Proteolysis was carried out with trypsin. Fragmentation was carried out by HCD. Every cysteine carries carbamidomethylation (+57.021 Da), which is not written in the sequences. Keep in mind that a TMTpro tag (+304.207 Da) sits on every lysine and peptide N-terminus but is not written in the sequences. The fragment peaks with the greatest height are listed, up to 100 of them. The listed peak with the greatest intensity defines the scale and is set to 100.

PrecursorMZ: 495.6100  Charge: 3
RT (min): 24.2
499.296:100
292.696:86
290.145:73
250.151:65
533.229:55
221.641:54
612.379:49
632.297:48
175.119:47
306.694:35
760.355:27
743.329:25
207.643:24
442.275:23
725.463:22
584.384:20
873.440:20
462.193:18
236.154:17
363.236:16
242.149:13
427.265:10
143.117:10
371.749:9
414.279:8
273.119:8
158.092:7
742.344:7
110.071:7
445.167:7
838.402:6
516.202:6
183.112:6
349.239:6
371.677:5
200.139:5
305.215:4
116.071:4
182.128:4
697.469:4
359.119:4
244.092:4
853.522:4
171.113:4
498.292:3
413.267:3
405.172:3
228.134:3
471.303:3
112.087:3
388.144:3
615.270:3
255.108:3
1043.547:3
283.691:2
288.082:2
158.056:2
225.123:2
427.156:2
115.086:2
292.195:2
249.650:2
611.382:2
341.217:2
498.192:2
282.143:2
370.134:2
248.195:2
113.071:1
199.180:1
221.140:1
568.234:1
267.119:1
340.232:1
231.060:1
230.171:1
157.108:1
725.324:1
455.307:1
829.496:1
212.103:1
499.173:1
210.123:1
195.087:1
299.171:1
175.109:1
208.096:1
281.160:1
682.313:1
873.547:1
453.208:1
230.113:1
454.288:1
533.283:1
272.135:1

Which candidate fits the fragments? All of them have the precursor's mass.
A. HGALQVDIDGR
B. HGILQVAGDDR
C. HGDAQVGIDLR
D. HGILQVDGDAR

Best fit: B
b and y ions that find a matching peak: 6 for A, 20 for B, 6 for C and 17 for D.

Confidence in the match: very strong
Annotation:
| m/z | ion |
|---|---|
| 110.071 | immonium H |
| 112.087 | immonium R-NH3 |
| 143.117 | GI-CO internal |
| 157.108 | y1-H2O |
| 158.092 | y1-NH3 |
| 171.113 | GI internal |
| 175.119 | y1 |
| 200.139 | QV-CO internal |
| 221.641 | b1++ |
| 228.134 | QV internal |
| 231.060 | DD internal |
| 242.149 | LQ internal |
| 244.092 | AGD internal |
| 250.151 | b2++ |
| 267.119 | y5++ |
| 272.135 | y2-H2O |
| 273.119 | y2-NH3 |
| 288.082 | GDD internal |
| 290.145 | y2 |
| 299.171 | QVA internal |
| 305.215 | cleaved tag |
| 306.694 | b3++ |
| 341.217 | LQV internal |
| 359.119 | AGDD internal |
| 363.236 | b4++ |
| 371.677 | y7-H2O++ |
| 388.144 | y3-NH3 |
| 405.172 | y3 |
| 414.279 | a1 |
| 427.265 | b5++ |
| 442.275 | b1 |
| 445.167 | y4-NH3 |
| 462.193 | y4 |
| 471.303 | a2 |
| 499.296 | b2 |
| 516.202 | y5-NH3 |
| 533.229 | y5 |
| 584.384 | a3 |
| 612.379 | b3 |
| 615.270 | y6-NH3 |
| 632.297 | y6 |
| 697.469 | a4 |
| 725.463 | b4 |
| 742.344 | y7-H2O |
| 743.329 | y7-NH3 |
| 760.355 | y7 |
| 853.522 | b5 |
| 873.440 | y8 |
| 1043.547 | y10 |